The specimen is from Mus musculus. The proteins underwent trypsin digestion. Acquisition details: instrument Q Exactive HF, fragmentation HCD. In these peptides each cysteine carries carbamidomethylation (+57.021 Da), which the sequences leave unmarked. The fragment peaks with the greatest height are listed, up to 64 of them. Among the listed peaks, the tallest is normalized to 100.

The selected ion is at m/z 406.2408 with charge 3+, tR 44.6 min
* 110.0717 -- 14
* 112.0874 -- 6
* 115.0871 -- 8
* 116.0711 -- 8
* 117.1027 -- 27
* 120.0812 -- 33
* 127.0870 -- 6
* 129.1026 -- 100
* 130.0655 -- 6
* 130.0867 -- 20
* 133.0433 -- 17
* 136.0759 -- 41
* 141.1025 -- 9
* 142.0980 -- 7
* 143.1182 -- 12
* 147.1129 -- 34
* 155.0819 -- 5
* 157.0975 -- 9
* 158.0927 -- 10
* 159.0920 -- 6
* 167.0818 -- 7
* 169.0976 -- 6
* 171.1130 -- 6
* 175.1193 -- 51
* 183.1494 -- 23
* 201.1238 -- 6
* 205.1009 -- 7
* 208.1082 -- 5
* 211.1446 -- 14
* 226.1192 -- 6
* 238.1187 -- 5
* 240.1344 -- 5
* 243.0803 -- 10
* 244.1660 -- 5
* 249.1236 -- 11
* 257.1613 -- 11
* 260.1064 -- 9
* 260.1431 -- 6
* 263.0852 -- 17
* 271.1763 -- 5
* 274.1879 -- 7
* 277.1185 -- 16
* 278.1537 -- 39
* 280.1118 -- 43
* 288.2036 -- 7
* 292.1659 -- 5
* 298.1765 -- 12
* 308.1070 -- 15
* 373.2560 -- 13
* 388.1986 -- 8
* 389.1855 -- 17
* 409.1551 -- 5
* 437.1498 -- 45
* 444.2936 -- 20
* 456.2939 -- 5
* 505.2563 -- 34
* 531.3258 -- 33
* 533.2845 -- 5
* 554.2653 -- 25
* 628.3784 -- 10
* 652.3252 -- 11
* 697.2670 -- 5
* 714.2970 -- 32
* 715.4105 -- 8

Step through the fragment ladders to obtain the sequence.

The precursor m/z of 406.2408 at charge 3+ translates to a neutral mass of 1215.701 Da.

y ions read from the C-terminal end; the starting point is water plus a proton (19.018):
y1 175.1193: +156.1015 = R
y2 274.1879: +99.0686 = V
y3 373.2560: +99.0681 = V
y4 444.2936: +71.0376 = A
y5 531.3258: +87.0322 = S
y6 628.3784: +97.0526 = P
y7 715.4105: +87.0321 = S
Going from the last y ion to the whole peptide (MH+): 501.30 = a gap of unknown composition

These steps get as far as {501.30}SPSAVVR, leaving the gaps open.

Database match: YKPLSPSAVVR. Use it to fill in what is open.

Gap 501.30 -> YKPL (501.295)
Whole peptide: calculated 1215.698 Da, measured 1215.701.

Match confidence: 99%
Fragment matches:
- 175.1193: y1+
- 274.1879: y2+
- 373.2560: y3+
- 444.2936: y4+
- 531.3258: y5+
- 628.3784: y6+
- 715.4105: y7+
- 292.1659: b2+
- 158.0927: y1-NH3+
- 257.1613: y2-NH3+
- 298.1765: internal-PLS
- 112.0874: immonium R-NH3
- 136.0759: immonium Y